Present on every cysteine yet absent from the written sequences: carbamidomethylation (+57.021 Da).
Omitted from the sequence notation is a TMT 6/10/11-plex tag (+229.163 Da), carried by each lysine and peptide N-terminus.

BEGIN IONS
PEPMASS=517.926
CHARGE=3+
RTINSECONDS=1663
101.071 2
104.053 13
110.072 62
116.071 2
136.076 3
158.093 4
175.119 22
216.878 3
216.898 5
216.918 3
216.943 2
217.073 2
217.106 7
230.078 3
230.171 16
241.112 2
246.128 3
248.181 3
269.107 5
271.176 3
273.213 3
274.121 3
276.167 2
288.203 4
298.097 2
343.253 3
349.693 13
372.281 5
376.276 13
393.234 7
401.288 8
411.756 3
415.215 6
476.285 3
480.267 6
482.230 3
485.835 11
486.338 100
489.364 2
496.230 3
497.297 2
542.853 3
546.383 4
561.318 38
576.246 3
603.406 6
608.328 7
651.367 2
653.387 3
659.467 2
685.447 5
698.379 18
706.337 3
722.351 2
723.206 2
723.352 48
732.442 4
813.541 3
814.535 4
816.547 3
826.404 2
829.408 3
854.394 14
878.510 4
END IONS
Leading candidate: YSQDMHCLIR (99%)
Monoisotopic mass: 1550.7537 Da
Matched intensity: 57%
Backbone bonds with an ion: 9 of 9
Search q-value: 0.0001
Neutral mass: 1550.756 Da
Peak identities: 110.07 (imm(H)); 723.35 (b4); 561.32 (y4); 175.12 (y1); 698.38 (y5); 230.17 (whole tag); 854.39 (b5); 349.69 (y5++); 104.05 (imm(M)); 401.29 (y3); 608.33 (b3); 393.23 (b1); 415.22 (y6++); 480.27 (b2); 269.11 (int(MH)); 158.09 (y1-NH3); 288.20 (y2); 136.08 (imm(Y)); 576.25 (b7++); 271.18 (y2-NH3); 274.12 (int(CL)); 496.23 (b6++); 246.13 (int(CL-CO)); 101.07 (imm(Q)); 241.11 (int(MH-CO)); 298.10 (int(HC)); 826.40 (a5)

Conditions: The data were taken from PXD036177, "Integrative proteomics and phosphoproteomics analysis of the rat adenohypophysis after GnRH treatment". Organism(s): Rattus norvegicus. Conditions of this sample: material: adenohypophysis; multiplexed conditions: negative control and GnRH (gonadorelin) treated. Digestion protease: trypsin. Peptides were fragmented with HCD and the spectra were recorded on Q Exactive HF.